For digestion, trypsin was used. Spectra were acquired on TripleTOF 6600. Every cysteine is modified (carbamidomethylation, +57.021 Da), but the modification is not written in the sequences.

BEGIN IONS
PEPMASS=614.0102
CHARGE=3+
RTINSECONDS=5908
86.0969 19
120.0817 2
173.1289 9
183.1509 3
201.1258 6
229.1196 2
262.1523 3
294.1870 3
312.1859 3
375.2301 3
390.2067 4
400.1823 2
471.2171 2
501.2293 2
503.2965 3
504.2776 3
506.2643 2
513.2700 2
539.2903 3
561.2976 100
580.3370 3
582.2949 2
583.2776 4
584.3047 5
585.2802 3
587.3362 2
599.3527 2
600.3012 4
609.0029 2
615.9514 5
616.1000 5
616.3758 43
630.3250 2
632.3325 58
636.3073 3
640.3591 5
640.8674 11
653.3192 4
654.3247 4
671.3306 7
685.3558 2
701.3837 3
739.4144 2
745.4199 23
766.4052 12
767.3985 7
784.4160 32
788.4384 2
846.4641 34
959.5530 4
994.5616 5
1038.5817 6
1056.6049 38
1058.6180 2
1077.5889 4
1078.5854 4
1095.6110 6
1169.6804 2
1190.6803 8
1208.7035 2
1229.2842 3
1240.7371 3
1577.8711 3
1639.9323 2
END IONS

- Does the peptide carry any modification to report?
  No, none to report.

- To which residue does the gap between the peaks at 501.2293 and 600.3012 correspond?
  A difference of 99.0719 is observed; it matches valine (V), residue mass 99.0684.

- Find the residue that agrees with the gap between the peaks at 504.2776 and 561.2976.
  With a residue mass of 57.0215, glycine (G) matches the gap of 57.0200.

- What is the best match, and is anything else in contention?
  TVADNVALPLTLAGELSR - 99%

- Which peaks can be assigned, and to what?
  86.0969 → immonium L/I
173.1289 → a2
201.1258 → b2
262.1523 → y2
375.2301 → y3
400.1823 → internal VADN
501.2293 → b5
504.2776 → y4
561.2976 → y5
582.2949 → b6-18
583.2776 → b6-17
600.3012 → b6
632.3325 → y6
653.3192 → b7-18
671.3306 → b7
745.4199 → y7
766.4052 → b8-18
767.3985 → b8-17
784.4160 → b8
846.4641 → y8
959.5530 → y9
994.5616 → b10
1038.5817 → y10-18
1056.6049 → y10
1077.5889 → b11-18
1078.5854 → b11-17
1095.6110 → b11
1169.6804 → y11
1190.6803 → b12-18
1208.7035 → b12
1240.7371 → y12
1639.9323 → y16

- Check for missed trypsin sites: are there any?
  Zero missed sites.